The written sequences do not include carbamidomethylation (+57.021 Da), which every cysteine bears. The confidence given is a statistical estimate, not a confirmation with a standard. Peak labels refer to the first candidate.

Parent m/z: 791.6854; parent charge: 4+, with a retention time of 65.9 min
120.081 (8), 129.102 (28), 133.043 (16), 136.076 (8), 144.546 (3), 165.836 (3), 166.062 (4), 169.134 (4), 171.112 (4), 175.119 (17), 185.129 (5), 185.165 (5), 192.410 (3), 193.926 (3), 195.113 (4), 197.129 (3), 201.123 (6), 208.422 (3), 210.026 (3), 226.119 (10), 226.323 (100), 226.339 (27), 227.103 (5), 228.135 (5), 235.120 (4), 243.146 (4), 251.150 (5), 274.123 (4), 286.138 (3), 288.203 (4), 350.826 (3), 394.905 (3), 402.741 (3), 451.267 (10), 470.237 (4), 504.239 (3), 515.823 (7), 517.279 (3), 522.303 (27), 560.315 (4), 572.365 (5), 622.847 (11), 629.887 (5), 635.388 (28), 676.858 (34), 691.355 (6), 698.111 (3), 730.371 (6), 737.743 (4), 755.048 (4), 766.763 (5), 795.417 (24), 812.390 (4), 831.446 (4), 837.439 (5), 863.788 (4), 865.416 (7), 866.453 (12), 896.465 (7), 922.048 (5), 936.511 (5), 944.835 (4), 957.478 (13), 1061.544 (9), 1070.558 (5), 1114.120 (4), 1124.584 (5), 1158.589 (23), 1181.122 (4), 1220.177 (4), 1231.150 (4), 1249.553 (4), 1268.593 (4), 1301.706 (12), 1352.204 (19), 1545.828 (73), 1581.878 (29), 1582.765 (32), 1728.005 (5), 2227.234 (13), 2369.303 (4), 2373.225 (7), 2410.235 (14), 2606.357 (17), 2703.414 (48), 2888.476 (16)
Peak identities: y1 +R = 175.119, y2 +I = 288.203, y3 +Y = 451.267, y4 +A = 522.303, y5 +I = 635.388, y6 +C = 795.417, y7 +A = 866.453, y22++ = 1231.150, b2 +IN = 228.135, b7++ = 402.741, b9++ +II = 515.823, b10++ +L = 572.365, b15 = 1728.005, b20 = 2227.234, b20++ = 1114.120, b21+++ +A = 766.763, b22 +A = 2369.303, imm. C(cam) = 133.043, imm. Y = 136.076
Peptide: INKPIHTIILNPHVHLVGDDAACIAYIR
Estimated confidence: very high
PTMs: only the fixed ones; Elemental formula: C143H231N41O38S; Calculated mass: 3162.7124 Da; Precursor error: +0.0 ppm; Share of listed intensity explained: 22%; Source protein: Calcium/calmodulin-dependent protein kinase type II subunit delta (Camk2d, P15791); Measured neutral mass: 3162.712 Da; Residues whose order the peaks leave open: I1-N2, K3-H6, N11-H15, L16-D20

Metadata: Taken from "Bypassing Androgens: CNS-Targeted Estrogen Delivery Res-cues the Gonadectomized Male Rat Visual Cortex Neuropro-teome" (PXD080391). Source species: Rattus norvegicus. Sample conditions: strain: Brown Norway; material: visual cortex; treatment: orchiectomy. The proteins had been digested by trypsin. Instrument used: Orbitrap Exploris 480.